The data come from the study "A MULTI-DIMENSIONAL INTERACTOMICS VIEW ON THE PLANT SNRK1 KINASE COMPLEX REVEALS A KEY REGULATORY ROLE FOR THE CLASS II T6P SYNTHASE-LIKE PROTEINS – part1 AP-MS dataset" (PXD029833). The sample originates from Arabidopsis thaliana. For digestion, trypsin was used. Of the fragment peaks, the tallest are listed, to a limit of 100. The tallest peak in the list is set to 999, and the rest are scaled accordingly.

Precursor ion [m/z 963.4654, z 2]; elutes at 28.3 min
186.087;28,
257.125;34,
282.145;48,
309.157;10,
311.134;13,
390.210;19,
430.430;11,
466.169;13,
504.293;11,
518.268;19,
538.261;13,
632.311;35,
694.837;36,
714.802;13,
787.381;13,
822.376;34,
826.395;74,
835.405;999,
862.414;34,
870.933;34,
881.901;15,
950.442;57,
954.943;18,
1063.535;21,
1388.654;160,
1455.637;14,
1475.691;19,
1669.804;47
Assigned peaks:
b2+: 186.087
b3+: 257.125
PPS internal: 282.145
y3+: 390.210
y4+: 518.268
b6+: 538.261
y5+: 632.311
y11++: 694.837
y14-H2O++: 826.395
y14++: 835.405
y15-NH3++: 862.414
y7+: 950.442
precursor-NH3++: 954.943
y8+: 1063.535
y12+: 1475.691
y14+: 1669.804
Candidate: ANAPPSPNNIQW[+3.9949]NQSQR - good
PTMs: oxidation to kynurenine on W12 | Chemical formula: C80H124N28O28 | Theoretical neutral mass: 1924.9140 Da | Intensity explained: 81% | Bonds covered: 9 of 16 | Stretches of unproven order: A1-N2, P7-N9, Q11-W12, S15-R17